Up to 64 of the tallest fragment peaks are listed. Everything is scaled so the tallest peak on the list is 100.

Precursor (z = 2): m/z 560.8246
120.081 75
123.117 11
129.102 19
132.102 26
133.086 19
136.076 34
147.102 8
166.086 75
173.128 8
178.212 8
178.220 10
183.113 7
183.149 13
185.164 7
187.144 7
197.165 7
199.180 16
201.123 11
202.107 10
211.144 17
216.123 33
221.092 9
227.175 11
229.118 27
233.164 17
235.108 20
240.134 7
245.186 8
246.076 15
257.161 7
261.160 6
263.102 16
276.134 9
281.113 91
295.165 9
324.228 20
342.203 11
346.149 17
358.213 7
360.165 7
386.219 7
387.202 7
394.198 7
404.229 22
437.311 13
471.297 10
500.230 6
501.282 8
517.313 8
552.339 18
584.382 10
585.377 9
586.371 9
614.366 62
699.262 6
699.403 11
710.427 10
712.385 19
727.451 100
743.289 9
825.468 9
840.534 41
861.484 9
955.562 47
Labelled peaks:
* 120.081 = F immonium
* 166.086 = y1
* 183.149 = internal PI-28
* 199.180 = internal IL-28
* 201.123 = internal LD-28
* 211.144 = internal PI
* 227.175 = internal IL
* 229.118 = internal LD
* 240.134 = b2-17
* 257.161 = b2
* 263.102 = y2-18
* 276.134 = internal QF
* 281.113 = y2
* 324.228 = internal PIL
* 342.203 = internal LLD
* 358.213 = internal FPI
* 386.219 = b3-18
* 387.202 = b3-17
* 394.198 = y3
* 404.229 = b3
* 437.311 = internal PILL
* 471.297 = internal FPIL
* 501.282 = b4
* 552.339 = internal PILLD
* 586.371 = a5
* 614.366 = b5
* 699.403 = y6-18
* 710.427 = b6-17
* 727.451 = b6
* 840.534 = b7
* 955.562 = b8
Peptide: KQFPILLDF, 0.99
Monoisotopic mass: 1119.6328 Da
Precursor mass error: +1.6 ppm
Intensity explained: 66%
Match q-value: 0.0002
Protein match: Heparin cofactor 2 (SERPIND1, P05546)
Position in protein: 228-236

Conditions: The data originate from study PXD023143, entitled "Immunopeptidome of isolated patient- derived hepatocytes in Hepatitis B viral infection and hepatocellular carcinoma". The sample was obtained from Homo sapiens. The sample: extract: HLA-I bound peptides (immunoprecipitation). Note that the peptides were measured with no protease digestion. Spectra from Orbitrap Fusion Lumos, fragmentation method HCD.